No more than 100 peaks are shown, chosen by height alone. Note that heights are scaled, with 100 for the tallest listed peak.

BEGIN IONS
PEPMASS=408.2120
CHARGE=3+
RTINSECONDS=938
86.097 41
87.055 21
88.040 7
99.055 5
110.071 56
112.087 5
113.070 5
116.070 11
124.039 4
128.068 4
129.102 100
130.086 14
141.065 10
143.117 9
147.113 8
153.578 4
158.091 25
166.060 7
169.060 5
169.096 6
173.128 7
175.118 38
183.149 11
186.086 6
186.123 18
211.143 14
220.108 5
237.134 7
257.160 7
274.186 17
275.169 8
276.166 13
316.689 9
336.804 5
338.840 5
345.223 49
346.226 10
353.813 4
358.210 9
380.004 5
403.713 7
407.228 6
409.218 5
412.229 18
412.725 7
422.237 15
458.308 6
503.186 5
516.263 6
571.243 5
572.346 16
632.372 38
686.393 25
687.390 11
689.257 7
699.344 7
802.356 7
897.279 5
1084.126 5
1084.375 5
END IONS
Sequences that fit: {"NADVHNGGIAVR": 0.99}
Calculated mass: 1221.6214 Da | Error: -5.9 ppm | Share of listed intensity explained: 46% | Protein's organism: Nitrospira moscoviensis
Fragment annotation: 110.07 imm H, 345.22 y3, 86.10 imm L/I, 175.12 y1, 686.39 y7, 158.09 a2, 87.06 a1, 412.23 y8(2+), 274.19 y2, 572.35 y6, 346.23 y3 13C, 88.04 imm D, 257.16 y2-NH3, 403.71 y8-NH3(2+), 237.13 int. VH, 186.09 b2, 458.31 y4, 169.06 b2-NH3, 112.09 imm R-NH3

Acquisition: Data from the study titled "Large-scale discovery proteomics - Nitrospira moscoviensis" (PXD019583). The origin of the sample is Nitrospira moscoviensis. Recorded for this sample: run type: fraction series; strain: M-1; genome: NZ_CP011801.1; material: cells; medium: NOB mineral salts medium with nitrite; setting: membrane bioreactor, steady state; extract: soluble protein fraction, high pH reversed-phase fractionated; fraction: high pH fraction 8. Digestion of the proteins employed trypsin. The instrument in this experiment was Q Exactive.